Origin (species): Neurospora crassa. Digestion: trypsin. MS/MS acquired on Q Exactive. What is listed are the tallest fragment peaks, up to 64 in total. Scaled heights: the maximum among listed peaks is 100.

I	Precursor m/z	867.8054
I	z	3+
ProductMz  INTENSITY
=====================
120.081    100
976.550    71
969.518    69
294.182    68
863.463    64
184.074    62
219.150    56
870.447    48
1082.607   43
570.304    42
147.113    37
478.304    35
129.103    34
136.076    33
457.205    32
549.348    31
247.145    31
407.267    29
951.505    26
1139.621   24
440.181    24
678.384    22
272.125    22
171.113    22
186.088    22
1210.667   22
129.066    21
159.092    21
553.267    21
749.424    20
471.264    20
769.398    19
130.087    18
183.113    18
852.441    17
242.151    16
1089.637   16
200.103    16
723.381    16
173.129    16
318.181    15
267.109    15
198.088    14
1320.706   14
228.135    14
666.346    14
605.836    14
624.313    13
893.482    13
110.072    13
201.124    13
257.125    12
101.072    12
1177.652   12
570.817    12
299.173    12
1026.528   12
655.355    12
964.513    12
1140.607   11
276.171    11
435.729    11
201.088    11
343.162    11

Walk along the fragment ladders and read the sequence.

The precursor ion (m/z 867.8054, charge 3+) has a neutral mass of 2600.394 Da.

From the C-terminus, the y series, with water plus one proton (19.018) as its origin:
y1 147.113: +128.095 = K
y2 294.182: +147.069 = F
y3 407.267: +113.085 = L/I
y4 478.304: +71.037 = A
y5 549.348: +71.044 = A
y6 678.384: +129.036 = E
y7 749.424: +71.040 = A
y8 863.463: +114.039 = N
y9 976.550: +113.087 = L/I
y10 1089.637: +113.087 = L/I
y 1320.706: +231.069 = possibly A + C(+57.02) (order not shown)
Difference between MH+ and the last y ion: 1280.70 = residues not identified by this step

b series, read from the N-terminus, beginning at a proton (1.007):
b2 247.145: +246.138 = possibly F + V (order not shown)
b3 318.181: +71.036 = A
b 655.355: +337.174 = residues not identified by this step
b 769.398: +114.043 = N
b 870.447: +101.049 = T
b 969.518: +99.071 = V
b 1082.607: +113.089 = L/I
b 1139.621: +57.014 = G
b 1210.667: +71.046 = A

Joining the ladders at b 1210.667 and y 1320.706: 71.04 = A

Together the steps give [246.138 Da]A[337.174 Da]NTVLGAA[231.069 Da]LLNAEAALFK, with each open stretch written as its mass. Read L as L or I.

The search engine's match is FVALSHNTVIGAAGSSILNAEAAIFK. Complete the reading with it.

Gap 246.138 -> FV (246.137)
Gap 337.174 -> LSH (337.175)
Gap 231.069 -> GSS (231.086)
Total: 2600.396 Da calculated, 2600.394 Da from the precursor.

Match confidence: 0.99
Fragment annotation: {"120.081": "immonium F", "976.550": "y9+", "969.518": "b9+", "294.182": "y2+", "863.463": "y8+", "219.150": "a2+", "870.447": "b8+", "1082.607": "b10+", "147.113": "y1+", "478.304": "y4+", "129.103": "y1-H2O+", "549.348": "y5+", "247.145": "b2+", "407.267": "y3+", "951.505": "b9-H2O+", "1139.621": "b11+", "678.384": "y6+", "272.125": "internal AEA", "171.113": "internal VA", "186.088": "internal NA", "1210.667": "b12+", "129.066": "internal GA", "749.424": "y7+", "769.398": "b7+", "130.087": "y1-NH3+", "183.113": "internal LS-H2O", "852.441": "b8-H2O+", "242.151": "internal IGA", "1089.637": "y10+", "200.103": "internal GAA", "723.381": "y15-NH3++", "173.129": "internal LS-CO", "318.181": "b3+", "1320.706": "y13+", "228.135": "internal LN", "605.836": "b12++", "110.072": "immonium H", "201.124": "internal LS", "257.125": "internal GAAG", "101.072": "internal GA-CO", "299.173": "internal LNA", "655.355": "b6+", "276.171": "y2-H2O+", "435.729": "b8++", "201.088": "internal AE", "343.162": "internal AEAA"}